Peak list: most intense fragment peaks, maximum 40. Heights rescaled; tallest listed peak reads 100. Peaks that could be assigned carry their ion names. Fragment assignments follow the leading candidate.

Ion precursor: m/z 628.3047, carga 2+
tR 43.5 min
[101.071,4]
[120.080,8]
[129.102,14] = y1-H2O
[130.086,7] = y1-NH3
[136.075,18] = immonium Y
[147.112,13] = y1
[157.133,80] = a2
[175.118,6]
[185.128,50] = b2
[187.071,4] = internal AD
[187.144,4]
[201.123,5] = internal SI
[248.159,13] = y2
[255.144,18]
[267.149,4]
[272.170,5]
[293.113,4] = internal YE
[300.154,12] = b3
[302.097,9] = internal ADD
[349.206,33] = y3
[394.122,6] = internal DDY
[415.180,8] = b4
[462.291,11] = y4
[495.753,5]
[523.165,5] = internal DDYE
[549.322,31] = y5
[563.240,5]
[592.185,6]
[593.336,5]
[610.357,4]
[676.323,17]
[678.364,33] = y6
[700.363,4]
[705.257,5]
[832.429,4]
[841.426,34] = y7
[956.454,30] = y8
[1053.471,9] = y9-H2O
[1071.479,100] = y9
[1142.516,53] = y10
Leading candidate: LADDYESITTK (prob. 99%)
Formula: C54H86N12O22
Matched intensity: 85%
Backbone bonds with an ion: 10 of 10
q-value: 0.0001
From protein: Cytosol aminopeptidase (pepA, P0C6E1)
Location: 210-220
Species: Vibrio cholerae
Stretches of unproven order: none

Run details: In terms of species, the sample is from Vibrio cholerae O1 biovar El Tor str. N16961. Experimental condition: material: cell lysate immunoprecipitate; genotype: wild type with SPA-tagged vcdP over-expression plasmid; treatment: anti-FLAG pull-down; medium: LB; time: mid-log phase. Proteins were subjected to digestion with trypsin. Fragment spectra were generated by HCD and measured on Q Exactive Plus.